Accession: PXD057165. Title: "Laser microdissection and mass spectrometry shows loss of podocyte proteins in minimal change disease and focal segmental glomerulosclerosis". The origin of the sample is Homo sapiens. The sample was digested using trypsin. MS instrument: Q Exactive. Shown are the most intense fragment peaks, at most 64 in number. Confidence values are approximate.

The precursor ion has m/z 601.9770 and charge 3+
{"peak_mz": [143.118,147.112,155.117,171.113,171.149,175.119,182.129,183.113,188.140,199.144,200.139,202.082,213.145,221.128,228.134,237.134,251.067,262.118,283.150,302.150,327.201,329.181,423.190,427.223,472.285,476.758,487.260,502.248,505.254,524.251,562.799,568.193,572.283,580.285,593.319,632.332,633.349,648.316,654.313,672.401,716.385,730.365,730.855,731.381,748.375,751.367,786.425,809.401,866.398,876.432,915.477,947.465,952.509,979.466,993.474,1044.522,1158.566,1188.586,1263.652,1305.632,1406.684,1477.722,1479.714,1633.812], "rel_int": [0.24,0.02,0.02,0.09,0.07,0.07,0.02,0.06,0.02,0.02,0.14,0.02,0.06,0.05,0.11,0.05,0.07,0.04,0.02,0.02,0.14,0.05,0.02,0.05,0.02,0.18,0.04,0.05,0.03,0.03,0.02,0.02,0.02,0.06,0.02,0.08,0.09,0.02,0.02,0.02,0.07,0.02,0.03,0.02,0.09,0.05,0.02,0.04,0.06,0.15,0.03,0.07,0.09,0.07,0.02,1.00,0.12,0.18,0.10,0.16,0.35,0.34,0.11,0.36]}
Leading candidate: AVK[Formyl]ATFNPAQDKC[Carbamidomethyl]GIR
Estimated probability: 90%
Modified residues: formylation on K3 and carbamidomethylation on C13 | Chemical formula: C77H126N24O24S | Intensity explained: 64% | Bond coverage: 12 of 15 | Organism: Homo sapiens
Explained peaks: 1044.522 -> y9, 1633.812 -> y14, 1406.684 -> y12, 1477.722 -> y13, 143.118 -> a2, 1305.632 -> y11, 876.432 -> y7, 200.139 -> internal K[Formyl]A-28, 327.201 -> b3, 1158.566 -> y10, 228.134 -> internal K[Formyl]A, 171.113 -> b2, 748.375 -> y6, 633.349 -> y5, 947.465 -> y8, 175.119 -> y1, 329.181 -> internal K[Formyl]AT, 262.118 -> internal FN, 505.254 -> y4, 730.855 -> y13-17^2